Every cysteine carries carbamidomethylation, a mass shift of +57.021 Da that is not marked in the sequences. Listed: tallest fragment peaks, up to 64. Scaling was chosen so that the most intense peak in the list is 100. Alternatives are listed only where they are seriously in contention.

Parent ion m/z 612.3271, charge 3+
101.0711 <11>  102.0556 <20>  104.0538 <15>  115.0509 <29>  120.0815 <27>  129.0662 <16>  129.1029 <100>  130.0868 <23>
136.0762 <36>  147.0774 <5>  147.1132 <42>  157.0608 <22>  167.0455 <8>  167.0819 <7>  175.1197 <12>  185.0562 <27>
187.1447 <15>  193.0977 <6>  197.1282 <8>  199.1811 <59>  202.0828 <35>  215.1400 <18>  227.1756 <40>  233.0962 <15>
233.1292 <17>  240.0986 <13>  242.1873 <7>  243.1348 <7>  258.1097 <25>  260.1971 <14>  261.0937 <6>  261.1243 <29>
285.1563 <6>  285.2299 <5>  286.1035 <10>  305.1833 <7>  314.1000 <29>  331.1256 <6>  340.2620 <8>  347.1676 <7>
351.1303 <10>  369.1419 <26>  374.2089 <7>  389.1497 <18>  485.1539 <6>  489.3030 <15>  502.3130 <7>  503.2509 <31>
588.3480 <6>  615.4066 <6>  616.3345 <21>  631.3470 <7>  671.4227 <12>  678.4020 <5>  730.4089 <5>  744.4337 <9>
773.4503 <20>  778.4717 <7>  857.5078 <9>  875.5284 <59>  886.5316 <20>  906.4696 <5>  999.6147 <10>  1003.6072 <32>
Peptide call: SNEMEQIKPYIELLK
Reliability: 99%
Mass error: +2.6 ppm; Share of listed intensity explained: 48%; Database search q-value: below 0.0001; Precursor neutral mass: 1833.959 Da; Order not shown by the fragments: S1-N2, M4-I7, I11-E12
Labelled peaks: 101.0711 -> Imm-Q; 102.0556 -> Imm-E; 104.0538 -> Imm-M; 129.1029 -> y(1)-H2O+; 130.0868 -> y(1)-NH3+; 136.0762 -> Imm-Y; 147.1132 -> y(1)+; 185.0562 -> b(2)-NH3+; 187.1447 -> y(3)++; 202.0828 -> b(2)+; 242.1873 -> y(2)-H2O+; 260.1971 -> y(2)+; 314.1000 -> b(3)-NH3+; 331.1256 -> b(3)+; 374.2089 -> internal-PYI; 389.1497 -> internal-MEQ; 502.3130 -> y(8)++; 503.2509 -> internal-PYIE; 615.4066 -> y(5)+; 616.3345 -> internal-PYIEL; 678.4020 -> y(11)-H2O++; 778.4717 -> y(6)+; 857.5078 -> y(7)-H2O+; 875.5284 -> y(7)+

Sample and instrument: Conditions of this sample: material: cell pellet. Protein cleavage by trypsin. Spectrometer: Q Exactive.